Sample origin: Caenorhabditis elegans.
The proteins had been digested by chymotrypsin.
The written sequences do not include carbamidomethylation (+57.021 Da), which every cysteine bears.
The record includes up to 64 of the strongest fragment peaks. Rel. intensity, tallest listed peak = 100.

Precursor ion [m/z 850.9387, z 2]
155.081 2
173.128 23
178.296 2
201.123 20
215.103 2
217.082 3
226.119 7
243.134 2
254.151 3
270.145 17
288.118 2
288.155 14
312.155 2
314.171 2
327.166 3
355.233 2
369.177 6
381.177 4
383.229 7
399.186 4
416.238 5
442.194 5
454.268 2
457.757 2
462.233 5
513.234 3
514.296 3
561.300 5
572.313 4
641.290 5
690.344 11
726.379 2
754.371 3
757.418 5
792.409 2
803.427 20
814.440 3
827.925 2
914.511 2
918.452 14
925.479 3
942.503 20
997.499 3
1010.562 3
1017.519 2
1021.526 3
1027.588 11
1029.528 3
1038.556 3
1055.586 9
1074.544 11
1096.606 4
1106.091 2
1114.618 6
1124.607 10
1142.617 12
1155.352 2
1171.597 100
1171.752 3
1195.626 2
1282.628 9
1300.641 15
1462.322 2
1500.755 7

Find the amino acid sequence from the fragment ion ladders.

For the precursor at m/z 850.9387 in charge state 2+, the neutral mass is 1699.863 Da.

y series read C-terminus first; origin at water plus a proton (19.018):
y 462.233: +443.215 = a gap, not read here
y 561.300: +99.067 = V
y 690.344: +129.044 = E
y 803.427: +113.083 = L/I
y 918.452: +115.025 = D
y 1017.519: +99.067 = V
y 1074.544: +57.025 = G
y 1171.597: +97.053 = P
y 1300.641: +129.044 = E
y 1500.755: +200.114 = a gap, perhaps L/I + S, or T + V
What is left from the last y ion to MH+: 200.12 = a gap, perhaps L/I + S, or T + V

b series, N-terminal residue first, counted from a proton (1.007):
b2 201.123: +200.116 = a gap, perhaps L/I + S, or T + V
b3 288.155: +87.032 = S

The complement of y 1300.641 lies 113.08 from b 288.155: L/I

The steps fix [200.116]SLEPGVDLEV[443.215], where a mass stands for residues that they leave open. Read L as L or I.

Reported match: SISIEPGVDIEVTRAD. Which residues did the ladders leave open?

200.116: SI, 200.116 by calculation
443.215: TRAD, 443.213 by calculation
Total: 1699.863 Da calculated, 1699.863 Da from the precursor.

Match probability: 0.99
Fragment annotation:
462.233	y4
561.300	y5
690.344	y6
803.427	y7
918.452	y8
1017.519	y9
1074.544	y10
1171.597	y11
1300.641	y12
1500.755	y14
201.123	b2
288.155	b3
1282.628	y12-H2O
270.145	b3-H2O
383.229	b4-H2O
173.128	a2
155.081	int. PG
215.103	int. VD
243.134	int. IE
254.151	int. PGV
369.177	int. PGVD